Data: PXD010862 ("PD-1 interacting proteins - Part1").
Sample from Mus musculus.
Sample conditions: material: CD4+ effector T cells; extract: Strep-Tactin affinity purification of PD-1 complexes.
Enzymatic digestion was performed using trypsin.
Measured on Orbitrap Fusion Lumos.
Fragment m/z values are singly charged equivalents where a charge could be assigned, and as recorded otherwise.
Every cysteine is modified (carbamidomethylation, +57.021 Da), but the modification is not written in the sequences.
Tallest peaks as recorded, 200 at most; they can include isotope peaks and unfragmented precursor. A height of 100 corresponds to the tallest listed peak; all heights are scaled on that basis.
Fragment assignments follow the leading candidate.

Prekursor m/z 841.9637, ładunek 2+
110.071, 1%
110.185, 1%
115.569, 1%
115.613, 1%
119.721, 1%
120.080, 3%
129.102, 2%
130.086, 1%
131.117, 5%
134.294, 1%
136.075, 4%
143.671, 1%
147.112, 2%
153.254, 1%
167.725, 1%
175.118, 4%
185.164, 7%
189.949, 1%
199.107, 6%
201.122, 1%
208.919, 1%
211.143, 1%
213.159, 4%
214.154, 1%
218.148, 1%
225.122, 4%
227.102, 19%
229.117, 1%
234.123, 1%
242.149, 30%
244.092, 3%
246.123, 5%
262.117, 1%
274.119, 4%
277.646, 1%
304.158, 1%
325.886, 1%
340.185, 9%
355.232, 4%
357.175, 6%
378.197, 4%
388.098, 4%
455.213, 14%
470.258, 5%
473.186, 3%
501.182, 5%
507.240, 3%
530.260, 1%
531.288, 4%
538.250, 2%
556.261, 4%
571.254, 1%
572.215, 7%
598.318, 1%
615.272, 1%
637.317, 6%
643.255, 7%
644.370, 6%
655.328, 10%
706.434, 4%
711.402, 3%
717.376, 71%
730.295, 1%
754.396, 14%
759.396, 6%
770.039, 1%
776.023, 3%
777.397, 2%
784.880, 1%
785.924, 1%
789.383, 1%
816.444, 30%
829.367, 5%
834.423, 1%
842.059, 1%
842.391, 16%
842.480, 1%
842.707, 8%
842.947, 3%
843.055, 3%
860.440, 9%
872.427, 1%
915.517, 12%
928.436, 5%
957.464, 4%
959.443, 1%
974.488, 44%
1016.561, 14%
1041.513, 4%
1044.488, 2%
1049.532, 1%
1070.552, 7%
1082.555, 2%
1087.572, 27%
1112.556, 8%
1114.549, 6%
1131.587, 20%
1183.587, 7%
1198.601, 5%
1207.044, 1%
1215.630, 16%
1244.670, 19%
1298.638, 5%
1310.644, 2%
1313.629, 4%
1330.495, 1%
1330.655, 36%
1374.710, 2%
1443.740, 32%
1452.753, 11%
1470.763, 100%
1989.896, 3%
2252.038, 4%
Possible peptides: no confident match